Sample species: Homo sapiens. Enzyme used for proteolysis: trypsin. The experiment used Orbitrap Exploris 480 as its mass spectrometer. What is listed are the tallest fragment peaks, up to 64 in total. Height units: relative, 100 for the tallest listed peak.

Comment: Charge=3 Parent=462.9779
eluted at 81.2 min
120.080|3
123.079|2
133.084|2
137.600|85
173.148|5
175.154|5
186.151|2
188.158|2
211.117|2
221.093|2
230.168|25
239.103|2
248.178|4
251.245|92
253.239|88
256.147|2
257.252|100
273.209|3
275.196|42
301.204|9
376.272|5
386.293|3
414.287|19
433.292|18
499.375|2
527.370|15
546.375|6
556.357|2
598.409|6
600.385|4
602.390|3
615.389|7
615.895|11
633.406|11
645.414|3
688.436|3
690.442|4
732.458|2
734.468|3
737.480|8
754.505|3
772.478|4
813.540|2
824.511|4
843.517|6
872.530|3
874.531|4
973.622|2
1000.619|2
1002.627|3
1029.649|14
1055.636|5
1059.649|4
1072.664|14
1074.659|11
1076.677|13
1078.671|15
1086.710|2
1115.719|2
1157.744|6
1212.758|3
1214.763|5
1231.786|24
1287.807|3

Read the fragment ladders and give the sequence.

The neutral mass calculated from the precursor m/z 462.9779 and charge 3+ is 1385.912 Da.

With water plus a proton (19.018) as the starting point, the y ladder from the C-terminus reads:
y1 376.272: +357.254 = K(+229.16)
y2 433.292: +57.020 = G
y3 546.375: +113.083 = L/I
y4 633.406: +87.031 = S
y ion 973.622: +340.216 = a gap, not read here
y ion 1086.710: +113.088 = L/I
MH+ minus the last y ion: 300.21 = A with the terminal +229.16

b series from the N-terminal end, starting value H+ (1.007):
b1 301.204: +300.197 = A with the terminal +229.16
b2 414.287: +113.083 = L/I
b3 527.370: +113.083 = L/I
b4 598.409: +71.039 = A
b5 754.505: +156.096 = R

We match the spectrum to (+229.16)-ALIARSLGK(+229.16), calculated mass 1385.912 Da. The mass differences alone cannot distinguish L from I.

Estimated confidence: 99%
Peak assignments: 230.168 = cleaved tag | 273.209 = a(1) | 301.204 = b(1) | 376.272 = y(1) | 386.293 = a(2) | 414.287 = b(2) | 433.292 = y(2) | 499.375 = a(3) | 527.370 = b(3) | 546.375 = y(3) | 598.409 = b(4) | 633.406 = y(4) | 737.480 = b(5)-NH3 | 754.505 = b(5) | 772.478 = y(5)-NH3 | 824.511 = b(6)-NH3 | 843.517 = y(6)-NH3 | 973.622 = y(7) | 1086.710 = y(8)